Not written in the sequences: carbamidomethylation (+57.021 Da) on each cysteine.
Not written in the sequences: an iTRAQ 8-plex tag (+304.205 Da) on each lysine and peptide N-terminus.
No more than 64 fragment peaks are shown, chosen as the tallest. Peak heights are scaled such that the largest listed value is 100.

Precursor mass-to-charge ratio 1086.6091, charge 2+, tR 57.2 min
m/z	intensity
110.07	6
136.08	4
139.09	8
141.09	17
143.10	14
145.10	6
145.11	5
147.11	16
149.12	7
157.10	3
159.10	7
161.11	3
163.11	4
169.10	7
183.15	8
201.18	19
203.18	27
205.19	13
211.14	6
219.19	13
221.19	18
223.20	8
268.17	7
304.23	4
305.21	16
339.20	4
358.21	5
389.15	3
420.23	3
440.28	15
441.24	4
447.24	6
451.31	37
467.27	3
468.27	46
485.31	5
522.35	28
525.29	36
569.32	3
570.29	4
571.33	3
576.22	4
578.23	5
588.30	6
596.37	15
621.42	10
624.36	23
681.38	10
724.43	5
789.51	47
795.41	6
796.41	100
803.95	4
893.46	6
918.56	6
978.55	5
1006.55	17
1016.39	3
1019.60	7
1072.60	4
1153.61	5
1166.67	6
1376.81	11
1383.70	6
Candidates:
1. YGVGDPIFTEPAVAK: secure
PTMs: only the fixed ones | Error: -2.4 ppm | Observed mass: 2171.204 Da
Assigned peaks:
136.08 imm Y
157.10 internal GV
169.10 internal PA
183.15 internal PI-CO
211.14 internal PI
268.17 internal PAV
339.20 internal PAVA
358.21 internal PIF
440.28 a1
451.31 y1
468.27 b1
522.35 y2
525.29 b2
588.30 internal PIFTE
596.37 a3
621.42 y3
624.36 b3
681.38 b4
789.51 y5
796.41 b5
893.46 b6
918.56 y6
978.55 a7
1006.55 b7
1019.60 y7
1153.61 b8
1166.67 y8
1376.81 y10
1383.70 b10

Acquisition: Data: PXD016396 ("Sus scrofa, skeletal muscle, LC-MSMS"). Species sampled: Sus scrofa domesticus. The sample: run type: fraction series; strain: Duroc x Landrace x Large White crossbred; material: longissimus dorsi skeletal muscle; multiplexed diets: control (1.31% lysine), lysine deficiency (0.83% lysine), lysine rescue, pooled reference; fraction: 14. Digestion protease: trypsin. These are HCD spectra acquired on Orbitrap Fusion.